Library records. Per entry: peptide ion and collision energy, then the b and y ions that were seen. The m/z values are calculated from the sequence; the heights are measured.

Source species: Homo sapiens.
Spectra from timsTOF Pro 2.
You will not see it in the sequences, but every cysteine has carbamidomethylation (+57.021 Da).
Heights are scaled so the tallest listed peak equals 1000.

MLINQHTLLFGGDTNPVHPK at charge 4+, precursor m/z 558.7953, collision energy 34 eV
* [245.132, 1000] = b2
* [577.346, 827] = y5
* [663.355, 786] = b12²⁺
* [358.216, 612] = b3
* [838.424, 561] = b7
* [951.508, 551] = b8
* [381.224, 541] = y3
* [480.293, 521] = y4
* [454.235, 490] = y8²⁺
* [1211.661, 479] = b10
* [792.436, 408] = y7
* [691.389, 357] = y6
* [1021.506, 214] = y10

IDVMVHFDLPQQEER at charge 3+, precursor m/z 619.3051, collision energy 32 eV
* [786.374, 1000] = y6
* [764.864, 734] = y12²⁺
* [957.450, 725] = b8
* [459.227, 642] = b4
* [433.204, 633] = y3
* [649.810, 624] = y10²⁺
* [561.263, 615] = y4
* [689.321, 605] = y5
* [535.771, 596] = b9²⁺
* [304.162, 587] = y2
* [871.912, 587] = y14²⁺
* [842.423, 542] = b7
* [393.691, 504] = y6²⁺
* [1014.485, 468] = y8
* [899.458, 440] = y7
* [1161.553, 431] = y9
* [699.344, 349] = y11²⁺
* [1070.534, 284] = b9
* [558.296, 101] = b5

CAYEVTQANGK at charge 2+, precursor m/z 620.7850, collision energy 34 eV
* [524.181, 1000] = b4
* [517.273, 868] = y5
* [318.177, 857] = y3
* [395.138, 813] = b3
* [232.075, 626] = b2
* [618.321, 626] = y6
* [389.214, 593] = y4
* [623.249, 461] = b5
* [846.432, 374] = y8
* [1009.495, 275] = y9
* [717.389, 209] = y7

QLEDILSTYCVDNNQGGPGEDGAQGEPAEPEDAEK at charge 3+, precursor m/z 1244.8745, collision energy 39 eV
* [688.315, 1000] = y6
* [985.447, 795] = y9
* [712.388, 583] = b6
* [1091.462, 545] = y22²⁺
* [1223.561, 500] = b10
* [1511.118, 500] = y29²⁺
* [970.411, 429] = y20²⁺
* [941.901, 391] = y19²⁺
* [1322.630, 385] = b11
* [493.227, 359] = y9²⁺
* [599.304, 346] = b5
* [1205.997, 333] = y24²⁺
* [1171.511, 314] = y11
* [913.390, 301] = y18²⁺
* [1114.490, 301] = y10
* [1665.742, 282] = b14
* [817.357, 276] = y7
* [799.420, 263] = b7
* [714.318, 237] = y14²⁺
* [888.395, 237] = y8
* [1063.531, 186] = b9
* [276.155, 147] = y2
* [1299.570, 135] = y12

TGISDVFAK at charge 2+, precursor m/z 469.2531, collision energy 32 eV
* [666.346, 1000] = y6
* [365.218, 648] = y3
* [464.287, 387] = y4
* [836.451, 327] = y8
* [579.314, 173] = y5
* [779.430, 154] = y7
* [218.150, 150] = y2
* [474.219, 99] = b5
* [272.160, 52] = b3
* [359.193, 48] = b4
* [720.356, 37] = b7
* [573.288, 29] = b6
* [791.393, 27] = b8

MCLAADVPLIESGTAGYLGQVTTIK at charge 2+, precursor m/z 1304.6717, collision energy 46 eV
* [462.292, 1000] = y4
* [761.332, 980] = b7
* [476.200, 676] = b4
* [858.385, 588] = b8
* [547.237, 549] = b5
* [1150.647, 529] = y11
* [361.245, 490] = y3
* [1524.790, 471] = y15
* [1395.748, 431] = y14
* [689.419, 422] = y6
* [746.441, 422] = y7
* [1084.553, 422] = b10
* [1022.588, 402] = y9
* [561.361, 343] = y5
* [662.264, 343] = b6
* [1079.609, 333] = y10
* [1213.596, 304] = b11
* [1308.716, 225] = y13

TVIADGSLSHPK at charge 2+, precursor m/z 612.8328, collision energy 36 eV
* [1024.542, 1000] = y10
* [581.341, 894] = y5
* [840.421, 800] = y8
* [725.394, 760] = y7
* [1123.611, 680] = y11
* [911.458, 560] = y9
* [381.224, 307] = y3

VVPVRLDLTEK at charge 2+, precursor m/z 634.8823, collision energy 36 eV
* [1070.620, 1000] = y9
* [490.287, 888] = y4
* [1122.652, 604] = b10
* [718.398, 500] = y6
* [993.609, 433] = b9
* [551.366, 388] = b5
* [892.561, 351] = b8
* [973.568, 306] = y8
* [779.477, 231] = b7
* [874.499, 202] = y7

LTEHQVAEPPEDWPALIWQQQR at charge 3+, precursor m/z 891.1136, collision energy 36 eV
* [882.447, 1000] = y14²⁺
* [971.542, 974] = y7
* [766.854, 912] = b13²⁺
* [963.983, 807] = b17²⁺
* [663.359, 781] = y10²⁺
* [858.458, 763] = y6
* [907.441, 710] = b16²⁺
* [570.320, 614] = y9²⁺
* [708.367, 562] = b6
* [908.447, 544] = b8
* [559.295, 526] = y4
* [779.405, 421] = b7
* [745.374, 412] = y5
* [1139.632, 412] = y9
* [1346.622, 377] = b12
* [454.727, 333] = b8²⁺
* [1164.580, 333] = y19²⁺
* [1102.553, 307] = b10
* [1532.702, 228] = b13

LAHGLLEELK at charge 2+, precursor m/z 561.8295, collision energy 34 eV
* [322.187, 1000] = b3
* [863.462, 833] = b8
* [389.239, 823] = y3
* [801.472, 812] = y7
* [518.282, 729] = y4
* [379.209, 698] = b4
* [492.293, 615] = b5
* [734.420, 521] = b7
* [938.531, 500] = y8
* [605.377, 458] = b6
* [744.450, 344] = y6
* [976.546, 208] = b9
* [631.366, 94] = y5

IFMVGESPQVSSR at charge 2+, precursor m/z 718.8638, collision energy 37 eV
* [677.333, 1000] = b6
* [261.160, 975] = b2
* [576.310, 926] = y5
* [946.459, 802] = y9
* [889.437, 766] = y8
* [491.269, 716] = b4
* [392.200, 667] = b3
* [673.363, 519] = y6
* [1176.568, 420] = y11
* [764.365, 370] = b7
* [760.395, 284] = y7
* [1045.527, 148] = y10